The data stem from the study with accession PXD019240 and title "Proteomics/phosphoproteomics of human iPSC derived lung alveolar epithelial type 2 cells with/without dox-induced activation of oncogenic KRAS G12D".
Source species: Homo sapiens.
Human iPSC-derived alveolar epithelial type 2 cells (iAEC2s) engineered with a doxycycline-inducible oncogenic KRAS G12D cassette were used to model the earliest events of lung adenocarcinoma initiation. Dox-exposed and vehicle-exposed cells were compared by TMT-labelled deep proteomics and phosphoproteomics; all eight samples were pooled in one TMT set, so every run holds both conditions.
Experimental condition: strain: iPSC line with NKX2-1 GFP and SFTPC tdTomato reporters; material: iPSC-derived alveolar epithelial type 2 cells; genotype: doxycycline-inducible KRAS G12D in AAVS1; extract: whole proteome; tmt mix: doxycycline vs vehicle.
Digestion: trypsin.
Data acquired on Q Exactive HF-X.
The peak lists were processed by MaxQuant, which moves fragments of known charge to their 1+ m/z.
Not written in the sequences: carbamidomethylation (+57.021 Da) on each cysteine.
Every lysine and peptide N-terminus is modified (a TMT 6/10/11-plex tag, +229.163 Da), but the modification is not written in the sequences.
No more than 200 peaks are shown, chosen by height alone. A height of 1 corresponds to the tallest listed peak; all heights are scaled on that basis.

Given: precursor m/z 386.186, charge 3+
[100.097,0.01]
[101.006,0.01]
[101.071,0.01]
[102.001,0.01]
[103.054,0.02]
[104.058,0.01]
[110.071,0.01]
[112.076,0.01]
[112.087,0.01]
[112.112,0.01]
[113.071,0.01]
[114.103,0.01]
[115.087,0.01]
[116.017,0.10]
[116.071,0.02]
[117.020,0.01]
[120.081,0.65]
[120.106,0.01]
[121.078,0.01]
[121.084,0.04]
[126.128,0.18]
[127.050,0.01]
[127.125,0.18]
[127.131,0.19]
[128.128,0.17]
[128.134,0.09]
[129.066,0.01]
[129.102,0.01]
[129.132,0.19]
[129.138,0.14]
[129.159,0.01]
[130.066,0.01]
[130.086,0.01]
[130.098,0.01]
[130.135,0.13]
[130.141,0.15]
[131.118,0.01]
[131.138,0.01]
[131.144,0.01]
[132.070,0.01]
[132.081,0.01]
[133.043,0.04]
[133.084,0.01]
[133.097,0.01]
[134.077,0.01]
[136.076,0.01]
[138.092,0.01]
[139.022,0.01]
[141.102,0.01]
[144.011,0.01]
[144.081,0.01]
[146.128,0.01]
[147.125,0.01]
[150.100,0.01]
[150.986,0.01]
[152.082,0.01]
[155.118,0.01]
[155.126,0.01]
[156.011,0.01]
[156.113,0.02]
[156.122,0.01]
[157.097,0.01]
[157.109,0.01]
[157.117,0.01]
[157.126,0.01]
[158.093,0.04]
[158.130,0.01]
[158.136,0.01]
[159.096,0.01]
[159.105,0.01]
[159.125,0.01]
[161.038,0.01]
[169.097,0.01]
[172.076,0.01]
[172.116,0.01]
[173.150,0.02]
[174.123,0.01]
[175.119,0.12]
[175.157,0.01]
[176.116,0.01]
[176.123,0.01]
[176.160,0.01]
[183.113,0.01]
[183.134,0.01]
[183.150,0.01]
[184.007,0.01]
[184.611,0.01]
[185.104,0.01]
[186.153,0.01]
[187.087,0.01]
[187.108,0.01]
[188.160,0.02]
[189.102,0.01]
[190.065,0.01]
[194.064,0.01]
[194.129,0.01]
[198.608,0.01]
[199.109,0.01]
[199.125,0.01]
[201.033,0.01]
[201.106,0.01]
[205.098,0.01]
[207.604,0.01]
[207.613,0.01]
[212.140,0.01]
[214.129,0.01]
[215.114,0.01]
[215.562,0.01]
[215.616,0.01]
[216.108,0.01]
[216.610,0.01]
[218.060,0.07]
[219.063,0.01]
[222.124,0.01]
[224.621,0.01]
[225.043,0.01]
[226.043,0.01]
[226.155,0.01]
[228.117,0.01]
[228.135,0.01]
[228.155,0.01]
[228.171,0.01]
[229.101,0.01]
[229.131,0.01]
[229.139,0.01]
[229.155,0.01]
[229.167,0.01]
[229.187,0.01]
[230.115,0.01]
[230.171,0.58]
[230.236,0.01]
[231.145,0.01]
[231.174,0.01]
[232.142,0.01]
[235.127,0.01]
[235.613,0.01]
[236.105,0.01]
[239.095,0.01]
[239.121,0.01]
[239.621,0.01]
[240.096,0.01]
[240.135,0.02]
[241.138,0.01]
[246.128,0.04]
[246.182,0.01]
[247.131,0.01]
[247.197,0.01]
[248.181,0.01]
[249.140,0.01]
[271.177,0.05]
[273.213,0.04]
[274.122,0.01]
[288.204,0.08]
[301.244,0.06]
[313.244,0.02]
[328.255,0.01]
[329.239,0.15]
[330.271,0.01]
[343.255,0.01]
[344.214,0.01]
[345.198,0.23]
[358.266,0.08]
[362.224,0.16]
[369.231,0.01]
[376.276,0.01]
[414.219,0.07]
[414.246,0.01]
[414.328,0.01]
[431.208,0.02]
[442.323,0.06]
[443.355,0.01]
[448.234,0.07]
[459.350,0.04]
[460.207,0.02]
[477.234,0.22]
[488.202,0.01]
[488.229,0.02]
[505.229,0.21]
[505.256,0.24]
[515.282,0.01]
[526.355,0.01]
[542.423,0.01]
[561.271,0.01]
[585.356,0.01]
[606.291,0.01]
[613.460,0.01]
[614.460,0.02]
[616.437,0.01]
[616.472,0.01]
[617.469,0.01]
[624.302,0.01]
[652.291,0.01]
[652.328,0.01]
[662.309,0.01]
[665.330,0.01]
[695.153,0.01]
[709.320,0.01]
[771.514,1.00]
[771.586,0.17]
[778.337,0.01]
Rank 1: DCFGCLR
Match confidence: very high
Other candidates: none found
PTMs: only the fixed ones
Formula: C45[13C]4H78N13[15N]O14S2
Share of listed intensity explained: 60%
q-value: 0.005
Species: Homo sapiens
Precursor neutral mass: 1155.536 Da
Order not shown by the fragments: none
Explained peaks: {"112.087": "imm(R-NH3)", "120.081": "imm(F)", "121.084": "imm(F) iso1", "126.128": "reporter", "127.125": "reporter", "127.131": "reporter", "128.128": "reporter", "128.134": "reporter", "129.132": "reporter", "129.138": "reporter", "130.135": "reporter", "130.141": "reporter", "131.138": "reporter", "131.144": "reporter", "133.043": "imm(C(cam))", "157.109": "y1-H2O", "158.093": "y1-NH3", "159.096": "y1-NH3 iso1", "175.119": "y1", "176.123": "y1 iso1", "216.108": "y3-NH3²⁺", "216.610": "y3-NH3²⁺ iso1", "224.621": "y3²⁺", "230.171": "intact tag", "231.174": "intact tag iso1", "271.177": "y2-NH3", "288.204": "y2", "345.198": "b1", "431.208": "y3-NH3", "448.234": "y3", "477.234": "a2", "488.229": "y4-NH3", "505.229": "b2", "505.256": "y4", "624.302": "a3", "652.291": "b3", "652.328": "y5", "709.320": "b4"}